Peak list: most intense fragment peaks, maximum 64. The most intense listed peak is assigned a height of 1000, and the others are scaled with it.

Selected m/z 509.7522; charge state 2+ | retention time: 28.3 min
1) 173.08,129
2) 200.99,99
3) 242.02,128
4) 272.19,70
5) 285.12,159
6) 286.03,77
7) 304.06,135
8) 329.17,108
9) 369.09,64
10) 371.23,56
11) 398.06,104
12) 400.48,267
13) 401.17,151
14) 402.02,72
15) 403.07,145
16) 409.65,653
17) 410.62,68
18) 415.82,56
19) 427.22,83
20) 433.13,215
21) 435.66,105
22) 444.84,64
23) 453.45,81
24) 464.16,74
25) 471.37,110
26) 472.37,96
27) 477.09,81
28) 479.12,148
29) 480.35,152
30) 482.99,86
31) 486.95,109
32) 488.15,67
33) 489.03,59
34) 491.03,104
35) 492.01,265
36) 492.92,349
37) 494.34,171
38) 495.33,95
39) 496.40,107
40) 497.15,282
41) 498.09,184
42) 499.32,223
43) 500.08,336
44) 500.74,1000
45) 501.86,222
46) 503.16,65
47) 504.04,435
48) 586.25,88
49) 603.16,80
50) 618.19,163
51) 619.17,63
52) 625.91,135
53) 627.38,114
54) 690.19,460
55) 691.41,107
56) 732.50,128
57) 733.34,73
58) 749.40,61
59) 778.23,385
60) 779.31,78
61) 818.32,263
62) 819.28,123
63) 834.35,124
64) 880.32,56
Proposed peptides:
1) VTQWAEER [0.98]
Modifications: none | Elemental formula: C44H67N13O15 | Cleavages seen: 5 of 7 | Order not shown by the fragments: V1-T2, E7-R8
Peak identities: 173.08: a2, 200.99: b2, 304.06: y2, 329.17: b3, 409.65: y6^2, 433.13: y3, 497.15: b4-H2O, 500.74: p-H2O^2, 504.04: y4, 586.25: b5, 690.19: y5, 818.32: y6, 819.28: y6 isotope

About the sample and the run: Proteins were digested with trypsin. For these spectra the fragmentation method was CID. The fragment scans are low resolution (about ±0.5 m/z).